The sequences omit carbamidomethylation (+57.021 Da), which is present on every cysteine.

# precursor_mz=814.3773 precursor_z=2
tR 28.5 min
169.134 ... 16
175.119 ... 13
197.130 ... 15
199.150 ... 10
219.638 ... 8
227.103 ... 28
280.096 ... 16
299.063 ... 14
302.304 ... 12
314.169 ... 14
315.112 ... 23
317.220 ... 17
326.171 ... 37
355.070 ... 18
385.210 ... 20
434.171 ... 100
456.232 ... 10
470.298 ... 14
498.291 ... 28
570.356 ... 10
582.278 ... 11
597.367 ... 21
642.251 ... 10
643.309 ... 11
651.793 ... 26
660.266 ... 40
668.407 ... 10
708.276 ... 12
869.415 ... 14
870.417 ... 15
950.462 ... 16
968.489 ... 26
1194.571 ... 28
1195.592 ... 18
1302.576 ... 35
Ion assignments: 169.134 (a2+) | 197.130 (b2+) | 227.103 (internal PE) | 280.096 (y2+) | 315.112 (internal PGC) | 326.171 (b3+) | 434.171 (y4+) | 642.251 (y6-H2O+) | 651.793 (y12++) | 660.266 (y6+) | 869.415 (b8+) | 870.417 (b8+ isotope) | 968.489 (b9+) | 1194.571 (b11+) | 1302.576 (y12+)
What it could be: {"VPEPGCTKVPEPGCT": "good"}
Modified residues: only the fixed ones | Molecular formula: C68H110N18O24S2 | Monoisotopic mass: 1626.7382 Da | Mass error: +1.1 ppm | Backbone bonds with an ion: 6 of 14 | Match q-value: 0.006 | Precursor neutral mass: 1626.740 Da | Cleavage: one end was not made by the enzyme | Order taken from the database: V1-P2, P4-K8, P10-E11, P12-G13, C14-T15

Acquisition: Protein cleavage by trypsin. Run on Q Exactive HF.